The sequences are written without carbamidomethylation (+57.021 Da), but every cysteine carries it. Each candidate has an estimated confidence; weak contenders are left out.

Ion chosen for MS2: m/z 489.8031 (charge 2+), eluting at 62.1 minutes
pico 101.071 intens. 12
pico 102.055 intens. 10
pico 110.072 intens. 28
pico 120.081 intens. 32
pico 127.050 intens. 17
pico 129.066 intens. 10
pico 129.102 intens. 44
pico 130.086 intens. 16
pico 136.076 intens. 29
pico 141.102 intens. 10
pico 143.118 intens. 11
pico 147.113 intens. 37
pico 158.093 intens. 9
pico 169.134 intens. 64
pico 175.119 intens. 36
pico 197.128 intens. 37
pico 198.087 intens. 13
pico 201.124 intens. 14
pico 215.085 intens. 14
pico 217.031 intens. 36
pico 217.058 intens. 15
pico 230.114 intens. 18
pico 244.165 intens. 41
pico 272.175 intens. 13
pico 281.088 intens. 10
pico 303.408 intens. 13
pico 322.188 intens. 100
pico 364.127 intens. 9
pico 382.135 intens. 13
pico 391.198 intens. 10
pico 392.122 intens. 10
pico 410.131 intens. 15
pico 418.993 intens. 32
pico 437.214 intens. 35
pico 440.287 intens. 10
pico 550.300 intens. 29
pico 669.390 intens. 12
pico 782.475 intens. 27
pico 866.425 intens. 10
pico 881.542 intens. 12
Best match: PVLTQPVPK
Assignment confidence: 98%
Mods: none; Precursor mass error: +0.7 ppm; Source protein: Caskin-1 (CASKIN1, Q8WXD9); Protein positions: 1230-1238; Precursor neutral mass: 977.592 Da
Ion assignments: 147.11 [y1], 244.17 [y2], 440.29 [y4], 669.39 [y6], 782.48 [y7], 881.54 [y8], 197.13 [b2], 129.10 [y1-H2O], 130.09 [y1-NH3], 169.13 [a2], 101.07 [imm(Q)]

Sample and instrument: Material from Homo sapiens was analysed. Experimental condition: material: brain tissue; clinical group: idiopathic Parkinson's disease. Proteins were proteolysed with trypsin. Fragment spectra were generated by HCD and measured on Q Exactive HF.